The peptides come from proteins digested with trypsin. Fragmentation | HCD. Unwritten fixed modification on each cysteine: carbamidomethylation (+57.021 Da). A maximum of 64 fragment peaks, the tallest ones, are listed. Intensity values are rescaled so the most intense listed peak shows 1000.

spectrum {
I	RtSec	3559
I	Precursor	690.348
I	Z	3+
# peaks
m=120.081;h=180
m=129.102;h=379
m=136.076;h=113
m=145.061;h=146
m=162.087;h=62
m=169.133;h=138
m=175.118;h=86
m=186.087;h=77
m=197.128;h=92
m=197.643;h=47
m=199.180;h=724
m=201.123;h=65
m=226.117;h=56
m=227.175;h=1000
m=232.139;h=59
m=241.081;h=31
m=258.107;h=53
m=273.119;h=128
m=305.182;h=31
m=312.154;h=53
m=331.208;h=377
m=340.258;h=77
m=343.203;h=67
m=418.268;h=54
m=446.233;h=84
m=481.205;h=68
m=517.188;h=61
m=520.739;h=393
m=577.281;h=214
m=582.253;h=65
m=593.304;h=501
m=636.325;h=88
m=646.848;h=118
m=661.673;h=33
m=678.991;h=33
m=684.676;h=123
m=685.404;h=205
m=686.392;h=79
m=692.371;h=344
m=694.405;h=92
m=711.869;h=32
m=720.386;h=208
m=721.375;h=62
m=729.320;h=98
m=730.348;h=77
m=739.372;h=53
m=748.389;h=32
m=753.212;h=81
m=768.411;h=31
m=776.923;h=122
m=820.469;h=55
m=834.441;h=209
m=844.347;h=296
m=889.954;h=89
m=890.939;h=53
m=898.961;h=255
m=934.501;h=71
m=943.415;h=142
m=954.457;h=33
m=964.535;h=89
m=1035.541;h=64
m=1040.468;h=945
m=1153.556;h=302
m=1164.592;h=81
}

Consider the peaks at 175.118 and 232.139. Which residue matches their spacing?
It works out to 57.021, which fits glycine (G) (residue mass 57.021).

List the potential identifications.
SGQEDIFKETNKVFDVGR (very high, 99%)

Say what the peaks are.
immonium F at 120.081; b2 at 145.061; y1 at 175.118; y2 at 232.139; b3 at 273.119; y3 at 331.208; y4 at 446.233; b5 at 517.188; y5 at 593.304; y11++ at 646.848; p-NH3+++ at 684.676; y6 at 692.371; y12-NH3++ at 711.869; y12++ at 720.386; b13-NH3++ at 730.348; y13-NH3++ at 768.411; y13++ at 776.923; y7 at 820.469; y14++ at 834.441; y15-H2O++ at 889.954; y15++ at 898.961; y8 at 934.501; y10 at 1164.592

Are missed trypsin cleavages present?
2 missed: after K8 and K12.

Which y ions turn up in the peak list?
y1, y2, y3, y4, y5, y6, y7, y8, y10, y11, y12, y13, y14 and y15.

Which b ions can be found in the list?
b2, b3 and b5.